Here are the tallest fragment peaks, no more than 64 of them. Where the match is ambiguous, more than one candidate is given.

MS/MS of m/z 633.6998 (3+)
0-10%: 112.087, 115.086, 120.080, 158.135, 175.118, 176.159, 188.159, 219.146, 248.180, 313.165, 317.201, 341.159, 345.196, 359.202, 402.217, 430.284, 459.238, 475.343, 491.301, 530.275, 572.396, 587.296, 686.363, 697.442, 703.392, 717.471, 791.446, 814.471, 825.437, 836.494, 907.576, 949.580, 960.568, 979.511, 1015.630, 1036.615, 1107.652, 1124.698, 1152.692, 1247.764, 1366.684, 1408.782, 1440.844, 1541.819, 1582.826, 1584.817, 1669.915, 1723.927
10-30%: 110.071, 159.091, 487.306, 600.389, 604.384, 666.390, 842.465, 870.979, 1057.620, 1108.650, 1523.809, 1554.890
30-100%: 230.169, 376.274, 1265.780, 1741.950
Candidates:
- (tmt)-DNAGVRPGWLLDK(tmt) (0.99)
Modified residues: a TMT 6/10/11-plex tag on the N-terminus and a TMT 6/10/11-plex tag on K13 | Molecular formula: C80[13C]8H141N21[15N]2O23 | Mass error: -0.2 ppm | Share of listed intensity explained: 35% | Cleavages seen: 11 of 12 | Species: Nematostella vectensis | Residues whose order the peaks leave open: G8-W9
Ion assignments:
- 376.274: y1
- 491.301: y2
- 604.384: y3
- 717.471: y4
- 960.568: y6
- 1057.620: y7
- 1440.844: y11
- 1554.890: y12
- 345.196: b1
- 459.238: b2
- 530.275: b3
- 587.296: b4
- 686.363: b5
- 842.465: b6
- 1408.782: b11
- 1523.809: b12
- 825.437: b6-NH3
- 979.511: b8-NH3
- 317.201: a1
- 814.471: a6
- 341.159: int. PGW
- 112.087: immonium R-NH3
- 159.091: immonium W
- 230.169: cleaved tag

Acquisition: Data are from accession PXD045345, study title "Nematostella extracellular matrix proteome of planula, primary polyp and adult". The origin of the sample is Nematostella vectensis. Sample details: material: decellularized mesoglea (extracellular matrix). Proteolytic enzyme: trypsin. Spectra were acquired on Q Exactive.